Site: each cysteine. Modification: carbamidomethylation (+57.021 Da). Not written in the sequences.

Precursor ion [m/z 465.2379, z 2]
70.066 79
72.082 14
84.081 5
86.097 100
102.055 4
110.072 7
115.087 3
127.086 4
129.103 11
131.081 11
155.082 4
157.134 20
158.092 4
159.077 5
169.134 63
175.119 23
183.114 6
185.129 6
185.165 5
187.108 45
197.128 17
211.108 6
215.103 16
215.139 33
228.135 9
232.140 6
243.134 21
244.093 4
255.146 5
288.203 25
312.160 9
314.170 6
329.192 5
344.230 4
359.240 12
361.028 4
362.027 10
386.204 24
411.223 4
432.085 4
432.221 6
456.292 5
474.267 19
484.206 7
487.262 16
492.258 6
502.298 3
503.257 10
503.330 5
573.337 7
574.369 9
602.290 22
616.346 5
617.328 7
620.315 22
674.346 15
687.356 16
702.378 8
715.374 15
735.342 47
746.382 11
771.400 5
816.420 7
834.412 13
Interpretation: SAPGDVDLR (confidence 99%)
PTMs: none
Elemental formula: C38H64N12O15
Monoisotopic mass: 928.4614 Da
Mass error: -0.2 ppm
Matched intensity: 36%
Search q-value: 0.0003
Source protein: Esterase/hydrolase (FRAAL4599, Q0RGZ4)
Species: Frankia alni
Observed mass: 928.461 Da
Order not fixed by the main ion series: S1-A2, V6-D7
Assignments: 70.07 = imm. P, 72.08 = imm. V, 86.10 = imm. L/I, 131.08 = a2+, 158.09 = y1-NH3+, 159.08 = b2+, 175.12 = y1+, 228.14 = a3+, 288.20 = y2+, 386.20 = y7++, 484.21 = int(PGDVD), 502.30 = y4+, 617.33 = y5+, 674.35 = y6+, 771.40 = y7+
Probably co-isolated: IEALAAEGR, charge 2, m/z 465.26; its peaks: 232.14 = y2+, 243.13 = b2+, 314.17 = b3+, 432.22 = y4+, 503.26 = y5+, 616.35 = y6+, 816.42 = y8+

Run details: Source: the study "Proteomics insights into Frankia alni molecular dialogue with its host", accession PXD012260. Derived from Frankia alni ACN14a. Conditions of this sample: strain: ACN14a. Digest: trypsin. Instrument of acquisition: Q Exactive.